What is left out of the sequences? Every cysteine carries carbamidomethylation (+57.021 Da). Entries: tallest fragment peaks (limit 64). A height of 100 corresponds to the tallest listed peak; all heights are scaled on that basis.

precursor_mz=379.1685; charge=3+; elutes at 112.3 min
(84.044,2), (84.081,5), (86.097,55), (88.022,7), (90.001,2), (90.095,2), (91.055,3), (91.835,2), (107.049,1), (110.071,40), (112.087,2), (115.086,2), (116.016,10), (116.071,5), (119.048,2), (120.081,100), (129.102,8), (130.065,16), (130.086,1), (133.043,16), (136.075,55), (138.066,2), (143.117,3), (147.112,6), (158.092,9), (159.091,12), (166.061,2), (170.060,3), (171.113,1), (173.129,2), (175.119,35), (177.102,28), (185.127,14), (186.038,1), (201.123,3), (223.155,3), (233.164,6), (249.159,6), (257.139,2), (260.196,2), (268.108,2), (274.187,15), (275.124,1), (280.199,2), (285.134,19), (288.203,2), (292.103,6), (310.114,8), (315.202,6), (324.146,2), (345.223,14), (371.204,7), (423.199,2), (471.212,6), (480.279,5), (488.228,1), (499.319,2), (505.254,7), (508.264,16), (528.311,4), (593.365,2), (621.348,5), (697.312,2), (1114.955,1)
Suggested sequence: FHWCCAVR
Confidence: 0.99
PTMs: only the fixed ones
Precursor neutral mass: 1134.484 Da
Residues the ladder does not order: F1-H2
Annotation:
ion	m/z
immonium F	120.08
immonium H	110.07
y1	175.12
b2	285.13
immonium C(cam)	133.04
y2	274.19
y3	345.22
immonium W	159.09
y1-NH3	158.09
y4	505.25
b3	471.21
internal AV-CO	143.12
a2	257.14
internal HW	324.15
immonium R-NH3	112.09
y4-NH3	488.23
internal AV	171.11

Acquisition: The specimen is from Homo sapiens. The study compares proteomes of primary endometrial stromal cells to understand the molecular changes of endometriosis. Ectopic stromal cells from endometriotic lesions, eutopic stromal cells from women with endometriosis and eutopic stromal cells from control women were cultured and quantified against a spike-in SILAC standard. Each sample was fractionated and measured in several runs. Sample conditions: material: ectopic endometriotic stromal cells; method: SILAC spike-in standard, Q Exactive LC-MS/MS. Digestion was done with trypsin. Ions fragmented via HCD.